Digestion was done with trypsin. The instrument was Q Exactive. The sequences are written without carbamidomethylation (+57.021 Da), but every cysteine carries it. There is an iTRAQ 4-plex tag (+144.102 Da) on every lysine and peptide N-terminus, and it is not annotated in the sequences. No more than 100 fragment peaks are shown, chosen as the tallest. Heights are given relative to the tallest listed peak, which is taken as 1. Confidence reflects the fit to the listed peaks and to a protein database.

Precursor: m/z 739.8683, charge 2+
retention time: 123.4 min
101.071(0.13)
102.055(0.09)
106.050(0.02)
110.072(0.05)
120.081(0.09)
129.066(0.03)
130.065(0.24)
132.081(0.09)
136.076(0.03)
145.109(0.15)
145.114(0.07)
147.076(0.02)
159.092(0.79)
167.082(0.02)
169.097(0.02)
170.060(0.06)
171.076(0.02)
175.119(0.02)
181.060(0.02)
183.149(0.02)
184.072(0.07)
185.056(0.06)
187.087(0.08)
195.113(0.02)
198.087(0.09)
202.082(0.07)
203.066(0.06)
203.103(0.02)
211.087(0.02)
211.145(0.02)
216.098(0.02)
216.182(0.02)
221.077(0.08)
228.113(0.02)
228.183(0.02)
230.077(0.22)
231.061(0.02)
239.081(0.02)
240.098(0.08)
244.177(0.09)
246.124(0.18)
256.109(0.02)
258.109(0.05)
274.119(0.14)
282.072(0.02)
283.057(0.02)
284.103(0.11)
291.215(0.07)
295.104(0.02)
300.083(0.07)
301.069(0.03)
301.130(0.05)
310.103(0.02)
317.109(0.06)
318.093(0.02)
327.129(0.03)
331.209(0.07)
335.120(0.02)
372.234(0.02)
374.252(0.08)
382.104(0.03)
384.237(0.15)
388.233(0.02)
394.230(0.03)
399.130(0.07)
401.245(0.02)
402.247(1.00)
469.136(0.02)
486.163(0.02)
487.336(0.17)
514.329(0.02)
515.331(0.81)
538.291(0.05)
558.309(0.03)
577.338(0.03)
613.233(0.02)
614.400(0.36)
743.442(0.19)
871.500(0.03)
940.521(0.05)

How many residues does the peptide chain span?
Its length is 12 residues.

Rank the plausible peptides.
VSAIVEQSWNDS, probability 99%

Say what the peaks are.
402.247 → b3
515.331 → b4
159.092 → Imm-W
614.400 → b5
230.077 → internal-ND
743.442 → b6
246.124 → internal-SW-CO
487.336 → a4
384.237 → b3-H2O
145.109 → tag ion
274.119 → internal-SW
101.071 → Imm-Q
244.177 → b1
102.055 → Imm-E
198.087 → internal-QS-H2O
240.098 → internal-EQ-H2O
374.252 → a3
221.077 → y2
331.209 → b2
202.082 → internal-ND-CO
203.066 → y2-H2O
317.109 → y3-H2O
258.109 → internal-EQ
940.521 → b8-H2O
301.130 → internal-WN
871.500 → b7
216.182 → a1
335.120 → y3
256.109 → internal-SW-H2O
318.093 → y3-NH3
106.050 → y1
216.098 → internal-QS

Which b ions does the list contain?
b1, b2, b3, b4, b5, b6 and b7.

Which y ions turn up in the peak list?
y1, y2 and y3.

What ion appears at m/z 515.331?
The ion b4 gives the peak at m/z 515.331; it corresponds to the first 4 residues (VSAI), charge 1+.

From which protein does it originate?
Ubiquitin-conjugating enzyme E2 B (Ube2b, P63147), residues 141 to 152.